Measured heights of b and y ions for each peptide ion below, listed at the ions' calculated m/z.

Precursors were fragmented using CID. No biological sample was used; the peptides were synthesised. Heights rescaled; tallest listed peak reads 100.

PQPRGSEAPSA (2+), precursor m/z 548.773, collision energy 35
	226.119 : 16 (b2)
	274.140 : 29 (y3)
	345.177 : 8 (y4)
	387.691 : 2 (y8^2)
	412.206 : 2 (b8^2)
	436.217 : 5 (y9^2)
	460.733 : 35 (b9^2)
	479.272 : 6 (b4)
	500.246 : 5 (y10^2)
	504.249 : 44 (b10^2)
	536.294 : 6 (b5)
	752.369 : 17 (b7)
	823.406 : 84 (b8)
	871.427 : 100 (y9)
	999.485 : 1 (y10)

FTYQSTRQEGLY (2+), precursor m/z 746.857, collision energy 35
	249.123 : 2 (b2)
	295.165 : 4 (y2)
	352.187 : 4 (y3)
	383.198 : 2 (y6^2)
	481.229 : 3 (y4)
	506.746 : 2 (b8^2)
	540.245 : 7 (b4)
	541.267 : 2 (y9^2)
	571.267 : 5 (b9^2)
	599.778 : 40 (b10^2)
	609.288 : 8 (y5)
	622.799 : 17 (y10^2)
	627.277 : 3 (b5)
	656.320 : 100 (b11^2)
	765.389 : 8 (y6)
	866.437 : 9 (y7)
	884.426 : 15 (b7)
	953.469 : 20 (y8)
	1012.485 : 11 (b8)
	1081.527 : 7 (y9)
	1141.527 : 23 (b9)
	1198.549 : 16 (b10)
	1244.591 : 4 (y10)
	1311.633 : 5 (b11)

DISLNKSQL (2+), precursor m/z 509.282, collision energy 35
	229.118 : 31 (b2)
	260.160 : 3 (y2)
	316.150 : 10 (b3)
	347.193 : 5 (y3)
	379.706 : 3 (b7^2)
	395.227 : 8 (y7^2)
	429.234 : 7 (b4)
	443.735 : 31 (b8^2)
	451.769 : 4 (y8^2)
	475.287 : 5 (y4)
	543.277 : 4 (b5)
	589.330 : 34 (y5)
	671.372 : 6 (b6)
	702.414 : 14 (y6)
	758.404 : 11 (b7)
	789.446 : 100 (y7)
	886.463 : 35 (b8)

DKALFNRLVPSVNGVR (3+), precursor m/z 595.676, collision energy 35
	244.129 : 3 (b2)
	315.166 : 3 (b3)
	364.706 : 19 (y7^2)
	414.240 : 2 (y8^2)
	423.235 : 3 (b7^2)
	428.250 : 4 (b4)
	445.252 : 3 (y4)
	470.782 : 1 (y9^2)
	479.777 : 6 (b8^2)
	529.311 : 92 (b9^2)
	544.320 : 4 (y5)
	575.319 : 2 (b5)
	577.838 : 3 (b10^2)
	605.854 : 6 (y11^2)
	631.352 : 5 (y6)
	670.888 : 2 (b12^2)
	679.389 : 32 (y12^2)
	728.405 : 77 (y7)
	735.931 : 46 (y13^2)
	771.449 : 100 (y14^2)
	805.954 : 2 (b15^2)
	827.473 : 3 (y8)
	845.463 : 1 (b7)
	1057.615 : 10 (b9)

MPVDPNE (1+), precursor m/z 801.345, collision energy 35
	262.103 : 5 (y2)
	328.169 : 7 (b3)
	359.156 : 62 (y3)
	443.196 : 100 (b4)
	474.183 : 42 (y4)
	540.249 : 6 (b5)
	654.292 : 21 (b6)
	670.304 : 22 (y6)

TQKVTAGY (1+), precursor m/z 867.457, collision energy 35
	358.208 : 13 (b3)
	411.187 : 2 (y4)
	457.277 : 80 (b4)
	510.256 : 3 (y5)
	558.325 : 27 (b5)
	629.362 : 100 (b6)
	638.351 : 41 (y6)
	686.383 : 38 (b7)